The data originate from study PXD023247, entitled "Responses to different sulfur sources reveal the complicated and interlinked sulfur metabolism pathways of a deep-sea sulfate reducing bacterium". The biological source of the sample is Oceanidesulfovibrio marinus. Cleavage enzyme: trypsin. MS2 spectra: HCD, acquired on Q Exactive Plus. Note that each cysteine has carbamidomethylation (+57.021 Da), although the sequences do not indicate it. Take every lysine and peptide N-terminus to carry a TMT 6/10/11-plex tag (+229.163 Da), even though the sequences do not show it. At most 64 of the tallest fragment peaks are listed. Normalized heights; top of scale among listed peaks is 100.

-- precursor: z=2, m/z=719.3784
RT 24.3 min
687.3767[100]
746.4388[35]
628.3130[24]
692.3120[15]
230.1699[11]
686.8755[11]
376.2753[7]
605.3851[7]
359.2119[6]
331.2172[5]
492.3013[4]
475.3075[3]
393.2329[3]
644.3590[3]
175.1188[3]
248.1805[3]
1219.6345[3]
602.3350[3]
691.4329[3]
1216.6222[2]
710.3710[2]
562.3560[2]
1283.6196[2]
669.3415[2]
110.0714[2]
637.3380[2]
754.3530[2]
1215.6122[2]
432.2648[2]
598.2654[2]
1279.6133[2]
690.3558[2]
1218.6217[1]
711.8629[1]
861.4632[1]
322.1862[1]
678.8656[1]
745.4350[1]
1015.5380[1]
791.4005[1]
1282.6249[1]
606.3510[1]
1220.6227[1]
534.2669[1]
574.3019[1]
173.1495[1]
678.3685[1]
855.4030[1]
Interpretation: EM[+15.9949]ADPSWK (confident, 99%)
Modifications: oxidation on M2 | Elemental formula: C58[13C]8H102N12[15N]2O19S | Error: +3.3 ppm | Bonds covered: 5 of 7 | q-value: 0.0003 | Taxon: Oceanidesulfovibrio marinus | Neutral mass: 1436.742 Da
Ions assigned:
* 230.17 = intact tag
* 331.22 = a1
* 359.21 = b1
* 376.28 = y1
* 562.36 = y2
* 628.31 = b4-64
* 687.38 = prec-64^2
* 692.31 = b4
* 710.37 = prec-18^2
* 746.44 = y4
* 861.46 = y5
* 1015.54 = y7-64